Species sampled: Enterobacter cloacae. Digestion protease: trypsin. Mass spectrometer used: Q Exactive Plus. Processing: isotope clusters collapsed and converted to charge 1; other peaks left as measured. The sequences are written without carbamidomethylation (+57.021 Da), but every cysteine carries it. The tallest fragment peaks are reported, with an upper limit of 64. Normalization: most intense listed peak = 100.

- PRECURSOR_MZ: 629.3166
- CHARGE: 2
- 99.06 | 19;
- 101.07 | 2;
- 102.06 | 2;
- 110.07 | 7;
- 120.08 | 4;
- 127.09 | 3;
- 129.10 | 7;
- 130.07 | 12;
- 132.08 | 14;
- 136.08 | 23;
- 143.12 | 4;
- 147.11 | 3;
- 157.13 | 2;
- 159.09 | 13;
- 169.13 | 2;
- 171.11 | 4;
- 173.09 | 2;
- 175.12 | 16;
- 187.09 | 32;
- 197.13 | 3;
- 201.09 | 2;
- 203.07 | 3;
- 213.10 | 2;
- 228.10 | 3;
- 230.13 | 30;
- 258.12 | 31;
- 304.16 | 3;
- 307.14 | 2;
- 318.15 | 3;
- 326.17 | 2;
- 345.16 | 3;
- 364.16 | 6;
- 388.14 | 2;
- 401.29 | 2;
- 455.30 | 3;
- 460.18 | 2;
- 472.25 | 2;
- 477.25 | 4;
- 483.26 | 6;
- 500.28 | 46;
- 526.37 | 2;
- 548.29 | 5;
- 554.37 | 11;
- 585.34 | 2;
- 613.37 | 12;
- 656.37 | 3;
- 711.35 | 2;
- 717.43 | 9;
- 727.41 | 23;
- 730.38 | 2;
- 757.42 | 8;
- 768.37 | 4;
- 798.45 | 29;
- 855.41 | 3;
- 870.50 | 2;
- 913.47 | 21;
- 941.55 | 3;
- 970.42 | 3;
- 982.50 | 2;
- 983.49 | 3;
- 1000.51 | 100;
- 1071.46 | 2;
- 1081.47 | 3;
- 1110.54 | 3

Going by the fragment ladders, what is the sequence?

Since the precursor at m/z 629.3166 has charge 2+, its neutral mass is 1256.619 Da.

y-ion ladder, read starting at the C-terminus, from H2O plus a proton (19.018):
y1 175.12: +156.10 = R
y2 304.16: +129.04 = E
y4 500.28: +196.12 = possibly P + V (order not shown)
y5 613.37: +113.09 = L/I
y6 727.41: +114.04 = N
y7 798.45: +71.04 = A
y8 913.47: +115.02 = D
y9 1000.51: +87.04 = S
From the final y ion to the full peptide (MH+): 257.12 = possibly A + W, or E + Q (order not shown)

From the N-terminus, the b series, with one proton (1.007) as its origin:
b2 258.12: +257.11 = possibly A + W, or E + Q (order not shown)
b3 345.16: +87.04 = S
b4 460.18: +115.02 = D
b 855.41: +395.23 = a gap of unknown composition
Gap between the last b ion and the whole peptide (MH+, less water): 384.21 = a gap of unknown composition

Between the cleavages of b 855.41 and y 500.28, by the precursor mass: 97.06 = P
Between the cleavages of b 855.41 and y 304.16, by the precursor mass: 99.06 = V

These steps get as far as [gap 257.11]SDANLPVER, leaving the gaps open. Leu and Ile weigh the same, so both are written L.

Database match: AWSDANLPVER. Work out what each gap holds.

257.11 Da is AW, whose residues add up to 257.116.
The whole peptide comes to 1256.615 Da, against 1256.619 measured.

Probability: 99%
Fragment matches:
  1000.51 y9
  500.28 y4
  258.12 b2
  230.13 a2
  798.45 y7
  727.41 y6
  913.47 y8
  175.12 y1
  159.09 imm. W
  613.37 y5
  483.26 y4-NH3
  855.41 b8
  304.16 y2
  345.16 b3
  197.13 internal PV
  203.07 internal SD
  982.50 y9-H2O
  102.06 imm. E
  388.14 internal SDAN
  169.13 internal PV-CO
  460.18 b4
  326.17 internal PVE